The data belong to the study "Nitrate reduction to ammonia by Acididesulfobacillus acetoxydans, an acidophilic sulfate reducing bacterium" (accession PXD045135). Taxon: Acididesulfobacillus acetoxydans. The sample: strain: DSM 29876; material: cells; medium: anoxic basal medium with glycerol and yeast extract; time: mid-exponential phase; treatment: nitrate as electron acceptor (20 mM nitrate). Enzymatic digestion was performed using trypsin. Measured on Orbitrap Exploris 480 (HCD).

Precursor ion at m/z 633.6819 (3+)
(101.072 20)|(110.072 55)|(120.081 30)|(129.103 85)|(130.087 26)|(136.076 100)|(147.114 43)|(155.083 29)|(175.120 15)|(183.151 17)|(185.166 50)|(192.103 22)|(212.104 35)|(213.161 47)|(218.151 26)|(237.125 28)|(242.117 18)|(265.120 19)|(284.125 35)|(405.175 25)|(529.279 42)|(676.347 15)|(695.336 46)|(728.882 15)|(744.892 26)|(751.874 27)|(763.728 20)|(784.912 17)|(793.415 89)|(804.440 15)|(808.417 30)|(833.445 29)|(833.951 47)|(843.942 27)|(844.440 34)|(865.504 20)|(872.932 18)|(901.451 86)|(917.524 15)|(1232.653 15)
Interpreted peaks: 175.120 (y1+ +R); 676.347 (y5+); 804.440 (y6+ +K); 917.524 (y7+ +I); 1232.653 (y9+ +WE); 744.892 (y12++ +GAQ); 793.415 (y13++ +P); 529.279 (y13+++); 843.942 (y14++ +T); 213.161 (b2+ +VL); 784.912 (y13-NH3++); 185.166 (a2+); 101.072 (Imm-Q); 844.440 (y14++ 13C)
Call: VLTPGAQWEIKEMLQR
Confidence: secure
Runners-up: nothing close
Modifications: none; Error: +8.1 ppm; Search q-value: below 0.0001; Precursor neutral mass: 1898.024 Da; Stretches of unproven order: V1-L2, G5-Q7, W8-E9, E12-Q15